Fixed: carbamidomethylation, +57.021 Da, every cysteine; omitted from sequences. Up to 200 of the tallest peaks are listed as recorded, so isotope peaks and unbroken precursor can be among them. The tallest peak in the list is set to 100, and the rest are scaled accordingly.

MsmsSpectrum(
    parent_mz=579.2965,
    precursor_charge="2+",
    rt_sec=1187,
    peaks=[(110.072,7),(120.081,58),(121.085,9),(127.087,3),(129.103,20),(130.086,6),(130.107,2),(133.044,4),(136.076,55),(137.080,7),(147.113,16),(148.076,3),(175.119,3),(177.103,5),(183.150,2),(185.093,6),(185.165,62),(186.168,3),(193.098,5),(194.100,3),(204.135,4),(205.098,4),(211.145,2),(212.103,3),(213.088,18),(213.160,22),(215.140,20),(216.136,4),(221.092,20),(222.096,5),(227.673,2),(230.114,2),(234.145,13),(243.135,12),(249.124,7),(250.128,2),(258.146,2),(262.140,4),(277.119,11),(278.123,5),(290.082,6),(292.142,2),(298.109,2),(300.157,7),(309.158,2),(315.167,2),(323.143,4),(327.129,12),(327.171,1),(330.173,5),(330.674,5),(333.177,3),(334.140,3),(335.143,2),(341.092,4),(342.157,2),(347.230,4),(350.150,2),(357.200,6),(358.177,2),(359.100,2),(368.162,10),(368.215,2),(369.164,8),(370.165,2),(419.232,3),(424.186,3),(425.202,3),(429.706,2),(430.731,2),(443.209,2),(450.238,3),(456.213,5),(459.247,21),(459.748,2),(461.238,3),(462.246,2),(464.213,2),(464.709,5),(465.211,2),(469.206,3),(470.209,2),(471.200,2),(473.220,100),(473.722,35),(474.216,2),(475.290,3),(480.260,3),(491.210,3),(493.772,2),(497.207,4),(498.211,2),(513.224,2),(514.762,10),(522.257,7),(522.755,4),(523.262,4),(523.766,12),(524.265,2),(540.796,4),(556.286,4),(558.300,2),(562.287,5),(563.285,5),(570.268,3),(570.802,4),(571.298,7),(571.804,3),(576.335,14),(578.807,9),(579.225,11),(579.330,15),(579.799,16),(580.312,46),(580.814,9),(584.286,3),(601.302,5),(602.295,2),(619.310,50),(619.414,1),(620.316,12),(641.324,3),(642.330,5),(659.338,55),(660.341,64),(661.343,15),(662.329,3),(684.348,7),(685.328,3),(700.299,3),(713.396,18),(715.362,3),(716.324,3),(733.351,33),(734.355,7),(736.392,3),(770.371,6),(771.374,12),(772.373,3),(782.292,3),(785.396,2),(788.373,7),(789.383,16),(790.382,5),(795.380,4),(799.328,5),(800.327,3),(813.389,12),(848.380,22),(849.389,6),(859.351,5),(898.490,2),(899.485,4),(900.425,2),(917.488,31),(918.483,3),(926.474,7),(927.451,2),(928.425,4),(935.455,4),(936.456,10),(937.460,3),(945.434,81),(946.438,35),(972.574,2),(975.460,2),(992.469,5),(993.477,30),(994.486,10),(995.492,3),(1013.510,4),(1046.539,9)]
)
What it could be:
1) IVPDNPPYDK	0.99
Modified residues: none
Molecular formula: C53H80N12O17
Error: +1.7 ppm
Explained intensity: 43%
Bonds covered: 8 of 9
Neutral mass: 1156.578 Da
Specificity: one end was not made by the enzyme
Order taken from the database: I1-V2
Peak identities: 473.220 is y8 2+; 945.434 is y8; 185.165 is a2; 136.076 is imm(Y); 619.310 is y5; 946.438 is y8 iso1; 473.722 is y8 2+ iso1; 733.351 is y6; 993.477 is b9-H2O; 213.160 is b2; 848.380 is y7; 129.103 is y1-H2O; 213.088 is int PD; 147.113 is y1; 620.316 is y5 iso1; 327.129 is int PDN; 994.486 is b9-H2O iso1; 734.355 is y6 iso1; 137.080 is imm(Y) iso1; 522.257 is y4; 185.093 is int PD-CO; 130.086 is y1-NH3; 849.389 is y7 iso1; 464.709 is y8-NH3 2+; 601.302 is y5-H2O; 523.262 is y4 iso1; 262.140 is y2; 995.492 is b9-H2O iso2; 186.168 is a2 iso1; 716.324 is y6-NH3; 424.186 is int PDNP; 212.103 is int NP; 425.202 is y3; 464.213 is y8-H2O 2+; 358.177 is y6-H2O 2+; 465.211 is y8-NH3 2+ iso1; 524.265 is y4 iso2; 309.158 is int NPP; 130.107 is y1-H2O iso1

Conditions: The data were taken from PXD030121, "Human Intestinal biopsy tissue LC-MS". This sample is of Homo sapiens origin. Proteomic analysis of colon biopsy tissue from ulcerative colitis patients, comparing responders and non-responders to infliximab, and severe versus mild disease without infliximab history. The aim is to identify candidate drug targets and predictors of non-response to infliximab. The sample: material: colon biopsy tissue; clinical group: severe ulcerative colitis; treatment: none (no infliximab history). Proteolytic enzyme: trypsin. How were the spectra acquired? On Orbitrap Exploris 480, using HCD.